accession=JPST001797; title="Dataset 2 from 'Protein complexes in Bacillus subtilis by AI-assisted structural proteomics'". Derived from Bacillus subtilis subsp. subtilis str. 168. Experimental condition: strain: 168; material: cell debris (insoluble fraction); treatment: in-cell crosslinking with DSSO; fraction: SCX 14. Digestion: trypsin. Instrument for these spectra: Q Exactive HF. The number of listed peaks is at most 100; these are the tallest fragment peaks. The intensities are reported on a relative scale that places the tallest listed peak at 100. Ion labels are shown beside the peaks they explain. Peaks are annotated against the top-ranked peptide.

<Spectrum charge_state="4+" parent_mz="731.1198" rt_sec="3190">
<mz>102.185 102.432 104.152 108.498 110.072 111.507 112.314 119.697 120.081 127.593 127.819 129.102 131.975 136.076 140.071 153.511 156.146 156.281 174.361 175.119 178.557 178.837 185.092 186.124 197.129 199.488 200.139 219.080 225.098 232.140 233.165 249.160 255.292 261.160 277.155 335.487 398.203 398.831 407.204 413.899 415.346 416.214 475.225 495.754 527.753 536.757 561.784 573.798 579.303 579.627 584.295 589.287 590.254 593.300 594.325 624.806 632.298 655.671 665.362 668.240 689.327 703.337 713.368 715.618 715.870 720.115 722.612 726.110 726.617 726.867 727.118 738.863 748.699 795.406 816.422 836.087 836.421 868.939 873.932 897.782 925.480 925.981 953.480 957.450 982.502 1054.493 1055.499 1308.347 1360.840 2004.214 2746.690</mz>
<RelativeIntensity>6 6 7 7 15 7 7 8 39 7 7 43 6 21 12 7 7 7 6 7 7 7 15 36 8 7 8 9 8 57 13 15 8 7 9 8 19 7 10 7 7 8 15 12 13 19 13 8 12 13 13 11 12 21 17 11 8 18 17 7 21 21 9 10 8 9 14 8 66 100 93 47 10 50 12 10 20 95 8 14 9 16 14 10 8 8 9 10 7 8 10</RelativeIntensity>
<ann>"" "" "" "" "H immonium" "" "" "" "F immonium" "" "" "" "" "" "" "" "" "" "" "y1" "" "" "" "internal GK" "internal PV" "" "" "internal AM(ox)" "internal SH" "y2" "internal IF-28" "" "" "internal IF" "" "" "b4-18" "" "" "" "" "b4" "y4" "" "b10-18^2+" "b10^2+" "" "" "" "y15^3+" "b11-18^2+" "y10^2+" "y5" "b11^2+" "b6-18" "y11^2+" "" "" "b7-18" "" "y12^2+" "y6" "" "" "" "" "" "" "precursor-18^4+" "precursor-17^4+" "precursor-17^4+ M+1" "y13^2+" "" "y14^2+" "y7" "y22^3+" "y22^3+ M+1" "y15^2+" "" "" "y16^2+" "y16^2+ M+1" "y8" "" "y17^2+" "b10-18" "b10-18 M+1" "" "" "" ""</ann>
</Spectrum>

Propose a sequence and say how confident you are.
1) ETGKPVAM(ox)QNIFIVEASHHIIDQDGR: 99%

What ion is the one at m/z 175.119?
Ion y1 is the peak at m/z 175.119: the last residue (R), charge 1+.

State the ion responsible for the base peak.
Identity of m/z 726.867: precursor-17^4+ - the whole peptide after loss of ammonia.